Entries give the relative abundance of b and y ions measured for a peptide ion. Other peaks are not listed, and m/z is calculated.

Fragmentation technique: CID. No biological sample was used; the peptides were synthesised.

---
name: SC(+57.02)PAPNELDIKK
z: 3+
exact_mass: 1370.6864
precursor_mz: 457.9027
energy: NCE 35
mzs: [147.113, 194.650, 248.070, 252.163, 275.208, 308.705, 345.123, 388.292, 416.160, 430.248, 478.774, 503.319, 514.293, 562.819, 613.298, 616.403, 627.255, 642.834, 745.445, 756.298, 859.488, 869.382, 956.541, 984.409, 1027.578, 1097.493]
intensities: [1, 1, 10, 1, 1, 1, 1, 1, 1, 1, 1, 1, 1, 100, 1, 1, 1, 1, 1, 1, 1, 1, 1, 1, 1, 1]
ion: ["y1", "y3²⁺", "b2", "y4²⁺", "y2", "y5²⁺", "b3", "y3", "b4", "y7²⁺", "y8²⁺", "y4", "y9²⁺", "y10²⁺", "b11²⁺", "y5", "b6", "y11²⁺", "y6", "b7", "y7", "b8", "y8", "b9", "y9", "b10"]

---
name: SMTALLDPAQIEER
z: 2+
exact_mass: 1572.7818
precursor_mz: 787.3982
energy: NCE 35
mzs: [304.162, 320.127, 391.165, 433.204, 479.235, 504.249, 535.777, 546.288, 592.320, 617.333, 627.838, 674.347, 678.362, 732.360, 745.384, 829.412, 842.437, 900.450, 957.464, 1028.508, 1070.548, 1141.592, 1183.632, 1254.669, 1270.635, 1355.717, 1399.677]
intensities: [3, 1, 3, 7, 1, 13, 1, 9, 1, 21, 1, 4, 8, 28, 2, 1, 76, 2, 100, 6, 50, 6, 11, 2, 2, 1, 1]
ion: ["y2", "b3", "b4", "y3", "y8²⁺", "b5", "y9²⁺", "y4", "y10²⁺", "b6", "y11²⁺", "y5", "y12²⁺", "b7", "y6", "b8", "y7", "b9", "y8", "b10", "y9", "b11", "y10", "y11", "b12", "y12", "b13"]

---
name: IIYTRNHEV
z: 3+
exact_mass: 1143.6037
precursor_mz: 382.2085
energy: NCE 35
mzs: [118.086, 227.175, 247.129, 324.197, 327.670, 384.188, 390.239, 449.748, 459.725, 491.286, 498.231, 514.270, 516.267, 647.388, 654.332, 755.379, 761.430, 898.489, 918.443]
intensities: [1, 8, 1, 1, 1, 1, 1, 1, 100, 1, 1, 2, 34, 1, 1, 1, 1, 1, 1]
ion: ["y1", "b2", "y2", "b5²⁺", "y5²⁺", "y3", "b3", "b7²⁺", "y7²⁺", "b4", "y4", "b8²⁺", "y8²⁺", "b5", "y5", "y6", "b6", "b7", "y7"]

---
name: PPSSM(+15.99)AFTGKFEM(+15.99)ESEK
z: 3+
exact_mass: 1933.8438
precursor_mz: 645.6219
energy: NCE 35
mzs: [195.113, 246.619, 276.155, 282.145, 320.136, 363.187, 369.177, 384.658, 458.192, 492.230, 516.212, 522.239, 550.750, 584.279, 587.249, 601.274, 639.265, 674.808, 710.327, 722.318, 734.318, 768.308, 786.839, 827.360, 830.355, 835.365, 870.876, 892.387, 894.876, 915.376, 919.403, 1020.482, 1043.471, 1100.493, 1201.541, 1296.593, 1348.609]
intensities: [2, 1, 2, 2, 1, 13, 2, 1, 13, 4, 5, 9, 13, 13, 13, 11, 33, 2, 9, 3, 14, 22, 6, 10, 9, 13, 41, 10, 19, 51, 100, 12, 3, 5, 4, 1, 1]
ion: ["b2", "y4²⁺", "y2", "b3", "y5²⁺", "y3", "b4", "y6²⁺", "y7²⁺", "y4", "b5", "y8²⁺", "y9²⁺", "b11²⁺", "b6", "y10²⁺", "y5", "y11²⁺", "y12²⁺", "b13²⁺", "b7", "y6", "b14²⁺", "y14²⁺", "b15²⁺", "b8", "y15²⁺", "b9", "b16²⁺", "y7", "y16²⁺", "b10", "y8", "y9", "y10", "b12", "y11"]